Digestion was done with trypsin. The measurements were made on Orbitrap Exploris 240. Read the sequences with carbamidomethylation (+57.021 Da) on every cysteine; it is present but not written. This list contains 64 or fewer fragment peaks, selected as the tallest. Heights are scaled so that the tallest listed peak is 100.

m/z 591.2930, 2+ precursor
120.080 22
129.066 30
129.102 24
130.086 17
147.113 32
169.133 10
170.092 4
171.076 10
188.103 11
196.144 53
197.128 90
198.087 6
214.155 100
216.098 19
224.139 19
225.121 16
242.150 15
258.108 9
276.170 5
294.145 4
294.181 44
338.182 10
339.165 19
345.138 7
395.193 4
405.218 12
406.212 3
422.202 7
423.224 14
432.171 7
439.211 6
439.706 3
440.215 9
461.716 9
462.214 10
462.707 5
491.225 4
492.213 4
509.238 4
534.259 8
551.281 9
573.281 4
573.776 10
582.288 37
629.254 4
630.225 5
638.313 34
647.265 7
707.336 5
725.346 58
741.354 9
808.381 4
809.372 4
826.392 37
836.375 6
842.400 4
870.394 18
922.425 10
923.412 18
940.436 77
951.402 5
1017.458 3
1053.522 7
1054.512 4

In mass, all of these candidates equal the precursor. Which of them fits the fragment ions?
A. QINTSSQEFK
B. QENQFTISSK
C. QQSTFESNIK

Which one? A, QINTSSQEFK. The matched b and y ions number 10 for A, 3 for B and 2 for C.

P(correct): 99%
Assignments: 147.113: y1, 294.181: y2, 423.224: y3, 551.281: y4, 638.313: y5, 725.346: y6, 826.392: y7, 940.436: y8, 1053.522: y9, 242.150: b2, 129.102: y1-H2O, 130.086: y1-NH3, 276.170: y2-H2O, 534.259: y4-NH3, 707.336: y6-H2O, 808.381: y7-H2O, 809.372: y7-NH3, 922.425: y8-H2O, 923.412: y8-NH3, 461.716: y8-H2O^2, 224.139: b2-H2O, 225.121: b2-NH3, 338.182: b3-H2O, 339.165: b3-NH3, 440.215: b4-NH3, 741.354: b7-H2O, 870.394: b8-H2O, 1017.458: b9-H2O, 214.155: a2, 582.288: precursor-H2O^2, 188.103: int(NT-CO), 198.087: int(NT-H2O), 216.098: int(NT), 258.108: int(QE), 345.138: int(SQE), 432.171: int(SSQE), 120.080: immonium F, 462.214: y8-H2O^2 iso1